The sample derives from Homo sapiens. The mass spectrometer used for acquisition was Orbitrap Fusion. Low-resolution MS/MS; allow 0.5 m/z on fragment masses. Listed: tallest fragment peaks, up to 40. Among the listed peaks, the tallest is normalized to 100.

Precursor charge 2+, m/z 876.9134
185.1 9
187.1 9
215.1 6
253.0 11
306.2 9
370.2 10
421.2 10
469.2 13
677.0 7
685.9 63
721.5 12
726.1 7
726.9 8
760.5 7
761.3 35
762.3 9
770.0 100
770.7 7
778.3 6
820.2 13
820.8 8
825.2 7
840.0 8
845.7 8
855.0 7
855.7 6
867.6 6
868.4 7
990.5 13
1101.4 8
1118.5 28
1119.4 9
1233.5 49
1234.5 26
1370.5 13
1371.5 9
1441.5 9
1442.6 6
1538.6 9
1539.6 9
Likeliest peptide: ITPAHDQNDYEVGQR(+10.01)
Probability correct: 99%
Mods: a heavy SILAC label on R15
Formula: C67[13C]6H111N19[15N]4O27
Theoretical neutral mass: 1751.8102 Da
Error: +1.1 ppm
Intensity explained: 78%
Bonds covered: 11 of 14
Taxon: Homo sapiens
Observed mass: 1751.812 Da
Peak identities: 185.1 y1 | 370.2 y3 | 469.2 y4 | 761.3 y6 | 990.5 y8 | 1118.5 y9 | 1233.5 y10 | 1370.5 y11 | 685.9 y11++ | 1441.5 y12 | 721.5 y12++ | 1538.6 y13 | 770.0 y13++ | 820.2 y14++ | 215.1 b2 | 1101.4 y9-NH3 | 187.1 a2 | 762.3 y6 isotope | 1119.4 y9 isotope | 1234.5 y10 isotope | 1371.5 y11 isotope | 1442.6 y12 isotope | 1539.6 y13 isotope